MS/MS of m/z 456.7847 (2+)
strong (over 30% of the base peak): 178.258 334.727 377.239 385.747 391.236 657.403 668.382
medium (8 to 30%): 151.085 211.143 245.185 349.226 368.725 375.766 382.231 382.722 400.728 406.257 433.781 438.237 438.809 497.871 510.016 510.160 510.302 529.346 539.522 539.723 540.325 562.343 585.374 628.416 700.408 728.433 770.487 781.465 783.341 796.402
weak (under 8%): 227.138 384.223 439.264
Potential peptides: {"AALQRQLL": "near certain, 99%"}
PTMs: none | Monoisotopic mass: 911.5553 Da | Precursor mass error: -0.4 ppm | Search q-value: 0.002 | Protein's organism: Homo sapiens | Observed mass: 911.555 Da | Stretches of unproven order: none
Identified fragments: {"245.185": "y2", "382.231": "b7-18^2", "382.722": "b7-17^2", "384.223": "b4", "385.747": "y6^2", "391.236": "b7^2", "529.346": "y4", "540.325": "b5", "657.403": "y5", "668.382": "b6", "770.487": "y6", "781.465": "b7"}

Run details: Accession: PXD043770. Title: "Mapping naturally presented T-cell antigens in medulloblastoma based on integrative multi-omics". Taxonomy: Homo sapiens. Conditions of this sample: material: brain tumor tissue; clinical group: medulloblastoma; extract: HLA class I immunoprecipitation (W6/32). Note that the peptides were measured with no protease digestion. The peptide ions were fragmented by CID; the mass spectrometer was Orbitrap Fusion Lumos.